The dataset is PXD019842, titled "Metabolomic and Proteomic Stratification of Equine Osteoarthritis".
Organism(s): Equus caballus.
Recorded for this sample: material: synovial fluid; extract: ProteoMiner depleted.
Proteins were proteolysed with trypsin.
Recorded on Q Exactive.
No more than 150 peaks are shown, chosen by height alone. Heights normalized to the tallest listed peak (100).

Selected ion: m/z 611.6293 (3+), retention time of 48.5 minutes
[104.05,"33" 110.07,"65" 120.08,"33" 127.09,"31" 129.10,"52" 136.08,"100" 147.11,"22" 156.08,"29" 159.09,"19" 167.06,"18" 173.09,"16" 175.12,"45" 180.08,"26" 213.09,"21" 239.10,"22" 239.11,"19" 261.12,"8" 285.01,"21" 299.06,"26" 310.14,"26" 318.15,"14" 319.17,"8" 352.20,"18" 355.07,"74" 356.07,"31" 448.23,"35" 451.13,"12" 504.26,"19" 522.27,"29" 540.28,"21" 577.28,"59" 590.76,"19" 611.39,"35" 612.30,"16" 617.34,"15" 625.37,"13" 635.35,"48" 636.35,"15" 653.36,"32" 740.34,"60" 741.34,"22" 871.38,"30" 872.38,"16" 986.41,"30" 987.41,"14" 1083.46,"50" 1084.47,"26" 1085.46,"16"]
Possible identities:
1. LTHTSLPPDMYEC(cam)LR (prob. 99%)
Molecular formula: C79H125N21O25S2
Intensity explained: 61%
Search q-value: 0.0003
Order not shown by the fragments: L1-H3, T4-S5, C13-L14
Fragment matches: y1+ +R at 175.12 | y3+ +C(cam)L at 448.23 | y4+ +E at 577.28 | y5+ +Y at 740.34 | y6+ +M at 871.38 | y7+ +D at 986.41 | y8+ +P at 1083.46 | y9++ +P at 590.76 | b3+ +LTH at 352.20 | b5+ +TS at 540.28 | b6+ +L at 653.36 | b5-H2O+ at 522.27 | b6-H2O+ at 635.35 | a6+ at 625.37 | int PD at 213.09 | int TH at 239.11 | int PPD at 310.14 | Imm-M at 104.05 | Imm-H at 110.07 | Imm-Y at 136.08 | b6-H2O+ 13C at 636.35 | y5+ 13C at 741.34 | y6+ 13C at 872.38 | y7+ 13C at 987.41 | y8+ 13C at 1084.47 | y8+ 13C2 at 1085.46